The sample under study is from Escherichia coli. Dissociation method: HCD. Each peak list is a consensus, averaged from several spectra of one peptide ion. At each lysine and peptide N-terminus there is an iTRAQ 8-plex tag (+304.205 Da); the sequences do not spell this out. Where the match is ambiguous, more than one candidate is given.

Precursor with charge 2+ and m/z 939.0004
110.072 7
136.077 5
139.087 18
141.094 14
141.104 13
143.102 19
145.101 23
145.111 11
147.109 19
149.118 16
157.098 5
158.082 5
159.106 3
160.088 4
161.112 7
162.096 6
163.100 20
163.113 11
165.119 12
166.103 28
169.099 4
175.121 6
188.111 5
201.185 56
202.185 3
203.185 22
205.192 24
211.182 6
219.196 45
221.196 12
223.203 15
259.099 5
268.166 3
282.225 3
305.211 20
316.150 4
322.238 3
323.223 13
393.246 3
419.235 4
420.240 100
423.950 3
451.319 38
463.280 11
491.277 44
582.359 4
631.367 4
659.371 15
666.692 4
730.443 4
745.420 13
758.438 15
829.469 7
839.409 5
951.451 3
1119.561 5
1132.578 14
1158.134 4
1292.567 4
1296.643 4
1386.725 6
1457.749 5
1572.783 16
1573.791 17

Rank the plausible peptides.
DAPAVASTDYMK, probability 0.99

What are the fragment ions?
136.077 immonium Y, 268.166 int(PAV), 305.211 intact tag, 420.240 b1+, 451.319 y1+, 463.280 a2+, 491.277 b2+, 582.359 y2+, 631.367 a4+, 659.371 b4+, 730.443 a5+, 745.420 y3+, 758.438 b5+, 829.469 b6+, 1119.561 y7+, 1132.578 b9+, 1386.725 y10+, 1457.749 y11+

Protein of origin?
Pyruvate dehydrogenase E1 component (aceE, P0AFG8), residues 795 to 806.

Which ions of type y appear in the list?
y1, y2, y3, y7, y10 and y11.

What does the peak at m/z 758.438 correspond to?
You are looking at b5+ at m/z 758.438, which corresponds to the first 5 residues (DAPAV), charge 1+.

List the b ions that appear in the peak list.
b1, b2, b4, b5, b6 and b9.